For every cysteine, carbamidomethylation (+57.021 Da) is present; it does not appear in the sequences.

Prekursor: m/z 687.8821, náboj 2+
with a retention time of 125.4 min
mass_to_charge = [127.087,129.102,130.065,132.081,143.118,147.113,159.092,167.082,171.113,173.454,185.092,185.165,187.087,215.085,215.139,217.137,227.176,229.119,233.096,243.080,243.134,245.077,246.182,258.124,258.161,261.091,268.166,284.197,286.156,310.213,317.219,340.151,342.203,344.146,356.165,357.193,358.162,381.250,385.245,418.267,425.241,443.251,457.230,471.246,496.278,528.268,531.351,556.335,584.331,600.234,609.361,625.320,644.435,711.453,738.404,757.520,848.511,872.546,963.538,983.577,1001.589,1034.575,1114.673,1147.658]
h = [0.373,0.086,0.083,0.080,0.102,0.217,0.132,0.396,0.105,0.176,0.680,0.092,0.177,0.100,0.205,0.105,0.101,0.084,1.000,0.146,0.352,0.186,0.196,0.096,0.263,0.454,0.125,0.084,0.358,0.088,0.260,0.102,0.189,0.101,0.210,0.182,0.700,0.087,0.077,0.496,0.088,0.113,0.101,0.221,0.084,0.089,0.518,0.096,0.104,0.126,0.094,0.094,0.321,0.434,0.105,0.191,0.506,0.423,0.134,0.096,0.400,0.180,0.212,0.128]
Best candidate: EMLEDLILTAVK
Probability correct: 0.99
Runners-up: none
PTMs: none
Formula: C61H107N13O20S
Theoretical neutral mass: 1373.7476 Da
Error: +1.5 ppm
Backbone bonds with an ion: 10 of 11
From protein: Nucleoid-associated protein HMPREF0397_1747 (HMPREF0397_1747, D5REW2)
Protein positions: 78-89
Taxon: Fusobacterium nucleatum
Observed mass: 1373.750 Da
Explained peaks:
* 233.096 = a2
* 358.162 = internal LED
* 531.351 = y5
* 418.267 = y4
* 261.091 = b2
* 872.546 = y8
* 1001.589 = y9
* 644.435 = y6
* 317.219 = y3
* 471.246 = internal LEDL
* 147.113 = y1
* 1114.673 = y10
* 356.165 = b3-H2O
* 246.182 = y2
* 757.520 = y7
* 342.203 = internal DLI
* 243.080 = b2-H2O
* 600.234 = b5-H2O
* 340.151 = internal LED-H2O
* 983.577 = y9-H2O
* 129.102 = y1-H2O
* 385.245 = internal LTAV

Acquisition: This sample is of Fusobacterium nucleatum subsp. nucleatum ATCC 23726 origin. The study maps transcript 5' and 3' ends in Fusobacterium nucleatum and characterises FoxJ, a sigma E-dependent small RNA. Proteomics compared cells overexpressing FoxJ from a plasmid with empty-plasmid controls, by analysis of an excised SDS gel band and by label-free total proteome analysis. Sample details: strain: ATCC 23726; material: cells; genome: NZ_CP028109.1. Digested with trypsin. Acquisition details: instrument Orbitrap Fusion, fragmentation HCD.